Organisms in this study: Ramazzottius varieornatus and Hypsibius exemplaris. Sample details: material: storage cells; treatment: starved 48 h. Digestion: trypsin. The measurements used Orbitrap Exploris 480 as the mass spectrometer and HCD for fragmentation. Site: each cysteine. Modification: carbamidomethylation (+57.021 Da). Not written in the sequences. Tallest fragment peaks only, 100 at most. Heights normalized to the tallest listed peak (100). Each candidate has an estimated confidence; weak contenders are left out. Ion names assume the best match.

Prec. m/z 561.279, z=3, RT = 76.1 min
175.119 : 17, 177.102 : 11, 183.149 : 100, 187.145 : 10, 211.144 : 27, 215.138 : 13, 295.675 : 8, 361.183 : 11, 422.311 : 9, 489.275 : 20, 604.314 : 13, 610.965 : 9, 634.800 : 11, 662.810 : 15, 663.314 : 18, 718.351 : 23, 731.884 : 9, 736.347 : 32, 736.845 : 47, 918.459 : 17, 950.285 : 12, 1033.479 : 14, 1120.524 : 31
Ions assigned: y1 +R = 175.119, y3 +GE = 361.183, y4 +K = 489.275, y5 +D = 604.314, y6 +N = 718.351, y8 +SL = 918.459, y9 +D = 1033.479, y10 +S = 1120.524, y12²⁺ +GF = 662.810, y13²⁺ +F = 736.347, b2 +PI = 211.144, a2 = 183.149, y12²⁺+i = 663.314, y13²⁺+i = 736.845
Assignment: PIFGFSDSLNDKGER
Probability: 99%
PTMs: none
Formula: C74H112N20O25
Calculated monoisotopic mass: 1680.8107 Da
Intensity explained: 81%
Bonds covered: 10 of 14
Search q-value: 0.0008
Source protein: GTP cyclohydrolase 1 (RvY_04920-1, A0A1D1UTW2)
Taxon: Ramazzottius varieornatus
Observed mass: 1680.815 Da
Order not shown by the fragments: P1-I2, G4-F5, S8-L9, G13-E14